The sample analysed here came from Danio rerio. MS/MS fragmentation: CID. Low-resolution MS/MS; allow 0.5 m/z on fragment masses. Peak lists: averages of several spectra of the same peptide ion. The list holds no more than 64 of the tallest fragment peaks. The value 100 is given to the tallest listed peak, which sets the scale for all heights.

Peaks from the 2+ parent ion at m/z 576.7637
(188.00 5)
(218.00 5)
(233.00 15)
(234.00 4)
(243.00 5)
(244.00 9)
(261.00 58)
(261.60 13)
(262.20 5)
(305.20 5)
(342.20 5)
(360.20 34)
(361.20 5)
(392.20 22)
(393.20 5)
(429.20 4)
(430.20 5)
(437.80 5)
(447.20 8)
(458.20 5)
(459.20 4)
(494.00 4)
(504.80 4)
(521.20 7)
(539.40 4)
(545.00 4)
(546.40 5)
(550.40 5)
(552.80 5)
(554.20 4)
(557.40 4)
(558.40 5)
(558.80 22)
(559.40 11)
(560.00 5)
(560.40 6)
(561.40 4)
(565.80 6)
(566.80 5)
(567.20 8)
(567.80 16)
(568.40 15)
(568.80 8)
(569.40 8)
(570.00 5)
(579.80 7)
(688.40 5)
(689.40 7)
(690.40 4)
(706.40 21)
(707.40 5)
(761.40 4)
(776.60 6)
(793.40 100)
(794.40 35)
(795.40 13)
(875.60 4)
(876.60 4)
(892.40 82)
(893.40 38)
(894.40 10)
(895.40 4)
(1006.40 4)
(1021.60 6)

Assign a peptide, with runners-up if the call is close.
MEVSQGESSAK
Posterior probability: 0.99

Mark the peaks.
793.40: y8, 892.40: y9, 261.00: b2, 893.40: y9 M+1, 794.40: y8 M+1, 360.20: b3, 392.20: y4, 706.40: y7, 567.80: parent-H2O^2+, 233.00: a2, 261.60: y5^2+, 447.20: b4, 689.40: y7-NH3, 521.20: y5, 1021.60: y10, 393.20: y4 M+1, 707.40: y7 M+1, 243.00: b2-H2O, 361.20: b3 M+1, 688.40: y7-H2O, 342.20: b3-H2O, 305.20: y3, 761.40: b7, 429.20: b4-H2O, 1006.40: b10

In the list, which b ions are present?
b2, b3, b4, b7 and b10.

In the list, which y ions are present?
y3, y4, y5, y7, y8, y9 and y10.

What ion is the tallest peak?
That peak, m/z 793.40, is y8: the last 8 residues (SQGESSAK), charge 1+.